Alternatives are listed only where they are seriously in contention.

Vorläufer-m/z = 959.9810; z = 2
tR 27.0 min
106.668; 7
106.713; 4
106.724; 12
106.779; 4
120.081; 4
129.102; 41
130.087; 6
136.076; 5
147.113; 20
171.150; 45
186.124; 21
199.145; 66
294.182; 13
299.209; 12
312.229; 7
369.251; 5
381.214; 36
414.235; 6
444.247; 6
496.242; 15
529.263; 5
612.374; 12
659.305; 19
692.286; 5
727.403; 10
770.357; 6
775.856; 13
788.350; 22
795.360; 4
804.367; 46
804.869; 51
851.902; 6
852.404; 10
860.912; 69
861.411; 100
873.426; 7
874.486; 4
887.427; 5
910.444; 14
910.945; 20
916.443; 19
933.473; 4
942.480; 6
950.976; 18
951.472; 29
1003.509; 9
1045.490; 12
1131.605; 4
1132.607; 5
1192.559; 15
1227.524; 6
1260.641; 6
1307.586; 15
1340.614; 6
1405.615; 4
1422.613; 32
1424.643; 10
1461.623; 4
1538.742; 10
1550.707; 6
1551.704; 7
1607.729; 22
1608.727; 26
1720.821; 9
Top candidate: VVIGKDDFEKEYDSFK
Match probability: 99%
PTMs: none
Calculated monoisotopic mass: 1917.9360 Da
Error: +6.0 ppm
Explained intensity: 90%
Cleavages seen: 15 of 15
Taxon: Methanococcus maripaludis
Precursor neutral mass: 1917.947 Da
Stretches of unproven order: none
Ions assigned: y1 (147.113), y2 (294.182), y3 (381.214), y4 (496.242), y5 (659.305), y6 (788.350), y7 (916.443), y8 (1045.490), y9 (1192.559), y10 (1307.586), y11 (1422.613), y12 (1550.707), y12++ (775.856), y13 (1607.729), y13++ (804.367), y14 (1720.821), y14++ (860.912), y15++ (910.444), b2 (199.145), b3 (312.229), b4 (369.251), b6 (612.374), b7 (727.403), b9 (1003.509), b10 (1131.605), b11 (1260.641), b13 (1538.742), y1-H2O (129.102), y1-NH3 (130.087), y13-H2O++ (795.360), y14-H2O++ (851.902), a2 (171.150), precursor-H2O++ (950.976), precursor-NH3++ (951.472), internal-GK (186.124), internal-IGK (299.209), internal-IGKD (414.235), imm F (120.081), imm Y (136.076), y13++ M+1 (804.869), y14-H2O++ M+1 (852.404), y14++ M+1 (861.411), y15++ M+1 (910.945), b10 M+1 (1132.607), y12 M+1 (1551.704), y13 M+1 (1608.727)

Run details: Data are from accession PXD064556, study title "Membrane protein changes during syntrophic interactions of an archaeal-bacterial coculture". Species in the dataset: Nitratidesulfovibrio vulgaris str. Hildenborough and Methanococcus maripaludis S2. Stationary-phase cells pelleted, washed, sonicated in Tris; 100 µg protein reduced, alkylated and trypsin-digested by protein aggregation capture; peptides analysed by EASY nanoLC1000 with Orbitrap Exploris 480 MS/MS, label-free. Sample details: treatment: monoculture; material: whole cells; medium: CCMA medium, anaerobic, 37 °C; time: stationary phase. Protease: trypsin. How were the spectra acquired? On Orbitrap Exploris 480, using HCD.